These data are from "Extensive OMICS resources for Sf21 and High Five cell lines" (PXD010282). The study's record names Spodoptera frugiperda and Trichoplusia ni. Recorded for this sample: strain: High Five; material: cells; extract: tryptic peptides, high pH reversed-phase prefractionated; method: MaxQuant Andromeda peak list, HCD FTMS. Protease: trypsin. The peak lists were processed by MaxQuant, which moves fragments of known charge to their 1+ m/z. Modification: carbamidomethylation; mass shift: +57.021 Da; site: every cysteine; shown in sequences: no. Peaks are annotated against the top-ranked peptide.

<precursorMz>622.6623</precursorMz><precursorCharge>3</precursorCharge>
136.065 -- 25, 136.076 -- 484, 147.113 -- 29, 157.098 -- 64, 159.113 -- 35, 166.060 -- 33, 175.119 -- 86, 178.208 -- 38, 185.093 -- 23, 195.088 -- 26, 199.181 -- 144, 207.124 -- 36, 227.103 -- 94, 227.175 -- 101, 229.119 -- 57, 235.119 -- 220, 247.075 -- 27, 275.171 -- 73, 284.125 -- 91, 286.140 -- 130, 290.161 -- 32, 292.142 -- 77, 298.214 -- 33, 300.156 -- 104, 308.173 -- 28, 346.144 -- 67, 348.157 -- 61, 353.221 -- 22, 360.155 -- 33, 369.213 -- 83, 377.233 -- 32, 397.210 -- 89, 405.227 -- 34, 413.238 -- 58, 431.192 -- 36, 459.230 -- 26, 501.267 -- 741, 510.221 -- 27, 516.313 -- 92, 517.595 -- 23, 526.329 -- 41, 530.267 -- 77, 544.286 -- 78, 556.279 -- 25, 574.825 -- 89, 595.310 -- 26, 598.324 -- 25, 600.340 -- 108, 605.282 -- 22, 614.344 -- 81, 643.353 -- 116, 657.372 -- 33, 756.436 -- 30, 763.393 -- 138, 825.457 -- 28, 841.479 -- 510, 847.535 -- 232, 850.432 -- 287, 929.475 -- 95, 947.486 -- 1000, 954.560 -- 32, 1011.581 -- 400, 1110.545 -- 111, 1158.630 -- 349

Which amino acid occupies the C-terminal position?
K, that is, lysine.

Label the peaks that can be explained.
Imm-Y (136.076), y(1) (147.113), int. PS-CO (157.098), int. PS (185.093), a(2) (199.181), int. PE (227.103), b(2) (227.175), int. LD (229.119), int. DM (247.075), y(3) (275.171), int. PEG (284.125), b(3) (298.214), int. ALD (300.156), int. DMV (346.144), int. YPS (348.157), int. LALD (413.238), int. LDMV (459.230), y(5) (501.267), b(5) (526.329), y(6) (600.340), b(6) (657.372), b(7) (756.436), y(7) (763.393), y(8) (850.432), y(9)-H2O (929.475), y(9) (947.486), y(10) (1110.545)

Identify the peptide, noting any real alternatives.
ILALDMVYPSYVPEGAK, probability 99%

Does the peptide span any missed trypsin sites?
None present.

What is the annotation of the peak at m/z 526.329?
m/z 526.329 corresponds to b(5), i.e. the first 5 residues (ILALD), charge 1+.

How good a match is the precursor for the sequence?
Calculated m/z: 622.6621; error: +0.3 ppm.

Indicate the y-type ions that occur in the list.
y1, y3, y5, y6, y7, y8, y9 and y10.